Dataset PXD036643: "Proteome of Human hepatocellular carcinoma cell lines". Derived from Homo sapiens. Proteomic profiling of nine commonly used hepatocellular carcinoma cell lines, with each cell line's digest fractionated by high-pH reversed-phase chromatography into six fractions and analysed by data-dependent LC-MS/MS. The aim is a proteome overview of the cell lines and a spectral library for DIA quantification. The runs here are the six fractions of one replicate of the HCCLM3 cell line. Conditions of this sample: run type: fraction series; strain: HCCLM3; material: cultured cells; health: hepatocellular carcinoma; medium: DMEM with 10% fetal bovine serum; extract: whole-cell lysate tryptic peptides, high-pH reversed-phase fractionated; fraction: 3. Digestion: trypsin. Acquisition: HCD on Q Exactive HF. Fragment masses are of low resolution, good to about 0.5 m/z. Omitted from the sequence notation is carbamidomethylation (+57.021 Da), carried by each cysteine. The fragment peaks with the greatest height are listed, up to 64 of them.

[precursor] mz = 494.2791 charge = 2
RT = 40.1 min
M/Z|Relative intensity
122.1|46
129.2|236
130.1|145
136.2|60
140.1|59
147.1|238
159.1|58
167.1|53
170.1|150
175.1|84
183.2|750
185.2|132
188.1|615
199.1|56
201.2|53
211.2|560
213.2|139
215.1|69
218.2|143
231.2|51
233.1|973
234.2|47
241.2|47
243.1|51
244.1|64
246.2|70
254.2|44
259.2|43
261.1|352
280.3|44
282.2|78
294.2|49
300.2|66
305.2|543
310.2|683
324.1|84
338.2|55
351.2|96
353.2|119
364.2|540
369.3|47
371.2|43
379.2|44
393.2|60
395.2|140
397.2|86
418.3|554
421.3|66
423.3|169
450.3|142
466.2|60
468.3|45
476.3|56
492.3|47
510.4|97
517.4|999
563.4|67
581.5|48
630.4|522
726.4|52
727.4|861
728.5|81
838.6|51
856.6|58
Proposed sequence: MEPIVISAK
Confidence: secure
Modifications: none | Mass error: -3.4 ppm | Intensity explained: 51% | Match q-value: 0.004 | Organism: Homo sapiens | Precursor neutral mass: 986.544 Da | Order not fixed by the main ion series: none
What each peak is:
m/z 517.4: y5
m/z 233.1: a2
m/z 727.4: y7
m/z 418.3: y4
m/z 305.2: y3
m/z 364.2: y7 2+
m/z 630.4: y6
m/z 261.1: b2
m/z 147.1: y1
m/z 129.2: y1-H2O
m/z 218.2: y2
m/z 728.5: y7 13C
m/z 856.6: y8
m/z 243.1: b2-H2O
m/z 838.6: y8-H2O
m/z 259.2: y5 2+